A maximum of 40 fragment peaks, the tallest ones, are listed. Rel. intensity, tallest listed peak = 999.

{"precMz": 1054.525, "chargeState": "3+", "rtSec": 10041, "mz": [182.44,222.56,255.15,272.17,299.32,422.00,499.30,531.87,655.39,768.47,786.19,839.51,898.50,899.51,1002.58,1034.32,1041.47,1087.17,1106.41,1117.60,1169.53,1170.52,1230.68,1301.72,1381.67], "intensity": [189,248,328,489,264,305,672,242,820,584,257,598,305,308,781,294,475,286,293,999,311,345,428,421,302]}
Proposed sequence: LGDDSAVM[+15.9949]HVQVISTGSM[+15.9949]ALDYALGVGGLPR - probable
Elemental formula: C135H221N37O46S2 | Monoisotopic mass: 3160.5533 Da | Bonds covered: 12 of 30 | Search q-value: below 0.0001 | Organism: Chlorobaculum tepidum | Order not fixed by the main ion series: L1-V10, V12-I13, S14-M18, G25-V26, G27-L29, P30-R31
Matched peaks: 272.17 is y2; 499.30 is y5; 655.39 is y7; 768.47 is y8; 839.51 is y9; 1002.58 is y10; 1117.60 is y11; 1230.68 is y12; 1301.72 is y13; 1041.47 is b10; 1169.53 is b11; 1381.67 is b13; 255.15 is y2-17; 1170.52 is b11 iso1

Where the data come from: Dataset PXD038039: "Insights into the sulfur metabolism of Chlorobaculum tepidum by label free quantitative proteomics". The sample under study is from Chlorobaculum tepidum TLS. Digested with trypsin. Fragmented by HCD.